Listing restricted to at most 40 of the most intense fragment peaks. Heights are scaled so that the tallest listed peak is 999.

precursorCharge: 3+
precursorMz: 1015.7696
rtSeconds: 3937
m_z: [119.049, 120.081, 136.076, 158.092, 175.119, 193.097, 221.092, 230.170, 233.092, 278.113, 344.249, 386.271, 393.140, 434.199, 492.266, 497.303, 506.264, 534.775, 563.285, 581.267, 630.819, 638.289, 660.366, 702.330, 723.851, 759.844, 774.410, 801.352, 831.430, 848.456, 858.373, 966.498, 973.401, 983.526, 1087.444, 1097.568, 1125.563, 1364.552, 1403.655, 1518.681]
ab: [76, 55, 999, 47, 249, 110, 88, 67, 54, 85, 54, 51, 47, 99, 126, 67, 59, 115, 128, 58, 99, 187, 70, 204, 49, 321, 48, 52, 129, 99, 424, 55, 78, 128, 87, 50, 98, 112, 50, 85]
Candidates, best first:
  [+229.1629]-RGAYGGGYGGYDDYGGYNDGYGFGSDR (firm, 99%)
PTMs: a TMT 6/10/11-plex tag on the N-terminus
Calculated mass: 3044.2800 Da
Error: +2.3 ppm
Cleavages seen: 16 of 26
Protein: Heterogeneous nuclear ribonucleoprotein H2 (HNRNPH2, P55795)
Location: 233-259
Taxon: Homo sapiens
Stretches of unproven order: G2-G7, Y11-D12, G15-Y17, G24-D26
Explained peaks:
- 120.081: Imm-F
- 136.076: Imm-Y
- 158.092: y(1)-NH3+
- 175.119: y(1)+
- 193.097: int. YG-CO
- 221.092: int. YG
- 230.170: intact tag
- 278.113: int. YN
- 386.271: b(1)+
- 393.140: int. YND
- 434.199: y(4)+
- 497.303: b(3)-NH3+
- 506.264: b(8)++
- 534.775: b(9)++
- 563.285: b(10)++
- 581.267: y(5)+
- 638.289: y(6)+
- 660.366: b(4)-NH3+
- 702.330: b(12)++
- 759.844: b(13)++
- 774.410: b(6)-NH3+
- 801.352: y(7)+
- 831.430: b(7)-NH3+
- 848.456: b(7)+
- 858.373: y(8)+
- 973.401: y(9)+
- 1087.444: y(10)+
- 1097.568: a(10)+
- 1125.563: b(10)+
- 1364.552: y(13)+
- 1403.655: b(12)+
- 1518.681: b(13)+

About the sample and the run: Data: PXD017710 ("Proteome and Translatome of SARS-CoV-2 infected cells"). Species: Homo sapiens. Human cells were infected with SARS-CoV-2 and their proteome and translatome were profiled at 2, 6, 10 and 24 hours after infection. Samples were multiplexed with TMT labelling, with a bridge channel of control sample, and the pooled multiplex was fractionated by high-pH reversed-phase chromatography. Experimental condition: run type: fraction series; material: cells; fraction: 2. Proteolysis was carried out with trypsin. The measurements used Q Exactive HF as the mass spectrometer and HCD for fragmentation.